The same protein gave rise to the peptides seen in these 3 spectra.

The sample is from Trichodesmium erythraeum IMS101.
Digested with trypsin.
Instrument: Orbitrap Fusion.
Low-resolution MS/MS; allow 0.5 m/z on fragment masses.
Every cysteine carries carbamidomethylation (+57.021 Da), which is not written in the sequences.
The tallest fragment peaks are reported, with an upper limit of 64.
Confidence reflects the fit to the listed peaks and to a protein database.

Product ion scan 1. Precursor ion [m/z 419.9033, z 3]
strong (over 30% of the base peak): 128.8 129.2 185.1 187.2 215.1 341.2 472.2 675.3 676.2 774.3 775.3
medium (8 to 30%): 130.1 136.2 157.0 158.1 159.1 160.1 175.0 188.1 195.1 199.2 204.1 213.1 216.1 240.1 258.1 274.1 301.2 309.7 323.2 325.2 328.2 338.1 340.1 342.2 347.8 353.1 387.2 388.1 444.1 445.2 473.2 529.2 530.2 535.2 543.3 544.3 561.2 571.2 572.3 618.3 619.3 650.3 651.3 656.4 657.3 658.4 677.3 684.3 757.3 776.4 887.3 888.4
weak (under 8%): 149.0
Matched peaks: y2 +GK 204.1 | y3 +H 341.2 | y5 +GY 561.2 | y6 +G 618.3 | y6++ 309.7 | y7 +G 675.3 | y7++ 338.1 | y8 +V 774.3 | y9 +I 887.3 | y9++ 444.1 | b2 +GV 157.0 | b3 +T 258.1 | y5-H2O 543.3 | b3-H2O 240.1 | a2 or y1-H2O 129.2 | imm(Y) 136.2 | y6 iso1 619.3 | y7 iso1 676.2
Best match: GVTLIVGGGYHGK
Assignment confidence: high

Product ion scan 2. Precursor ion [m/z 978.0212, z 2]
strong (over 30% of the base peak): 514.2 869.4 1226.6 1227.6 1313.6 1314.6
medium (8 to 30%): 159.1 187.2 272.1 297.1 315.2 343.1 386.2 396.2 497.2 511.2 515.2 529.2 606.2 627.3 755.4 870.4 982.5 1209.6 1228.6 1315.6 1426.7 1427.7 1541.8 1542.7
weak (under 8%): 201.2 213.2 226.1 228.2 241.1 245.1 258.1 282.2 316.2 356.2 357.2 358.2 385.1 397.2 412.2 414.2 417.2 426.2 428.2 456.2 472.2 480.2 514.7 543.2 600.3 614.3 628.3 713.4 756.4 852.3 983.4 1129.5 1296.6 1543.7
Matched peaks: y3 +QNR 417.2 | y4 +P 514.2 | y5 +L 627.3 | y6 +Q 755.4 | y7 +N 869.4 | y8 +I 982.5 | y9 +F 1129.5 | y10 +P 1226.6 | y11 +S 1313.6 | y12 +I 1426.7 | y13 +D 1541.8 | b2 +SV 187.2 | b3 +A 258.1 | b4 +G 315.2 | b5 +V 414.2 | b6 +D 529.2 | y2-NH3 272.1 | y4-NH3 497.2 | y7-NH3 852.3 | y10-NH3 1209.6 | y11-NH3 1296.6 | b3-NH3 241.1 | b4-H2O 297.1 | b5-H2O 396.2 | b6-H2O 511.2 | a2 159.1 | a5 386.2 | a7 614.3 | y5 iso1 628.3 | y6 iso1 756.4 | y7 iso1 870.4 | y8 iso1 983.4 | y10 iso1 1227.6 | y11 iso1 1314.6 | y12 iso1 1427.7 | y13 iso1 1542.7
Best match: SVAGVDISPFINQLPQNR
Assignment confidence: high

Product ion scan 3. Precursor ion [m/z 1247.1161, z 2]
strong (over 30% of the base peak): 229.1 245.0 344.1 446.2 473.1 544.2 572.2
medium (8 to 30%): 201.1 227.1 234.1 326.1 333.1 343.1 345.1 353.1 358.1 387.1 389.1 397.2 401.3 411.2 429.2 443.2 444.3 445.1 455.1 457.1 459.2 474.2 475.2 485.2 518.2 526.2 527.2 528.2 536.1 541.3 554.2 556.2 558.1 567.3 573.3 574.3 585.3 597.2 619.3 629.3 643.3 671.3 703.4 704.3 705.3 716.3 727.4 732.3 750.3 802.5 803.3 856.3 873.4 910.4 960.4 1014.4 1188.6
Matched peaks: y2 +SK 234.1 | y3 +V 333.1 | y4 +L 446.2 | y5 +Q 574.3 | y6 +E 703.4 | y7 +V 802.5 | y8 +A 873.4 | y9 +S 960.4 | y11 +DL 1188.6 | b2 +DL 229.1 | b3 +D 344.1 | b4 +E 473.1 | b5 +V 572.2 | b6 +V 671.3 | y5-H2O 556.2 | b3-H2O 326.1 | b4-H2O 455.1 | b5-H2O 554.2 | a2 201.1 | a4 445.1 | a5 544.2 | a6 643.3 | b4 iso1 474.2 | b5 iso1 573.3 | y6 iso1 704.3
Best match: DLDEVVFGSEDVDLSAVEQLVSK
Assignment confidence: high

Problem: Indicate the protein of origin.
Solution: Uncharacterized protein (Tery_5011, Q10V01).

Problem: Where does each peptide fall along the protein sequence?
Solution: GVTLIVGGGYHGK (276-288), SVAGVDISPFINQLPQNR (327-344), DLDEVVFGSEDVDLSAVEQLVSK (515-537).

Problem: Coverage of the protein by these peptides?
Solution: The coverage comes to 54 of 609 residues, or 9%.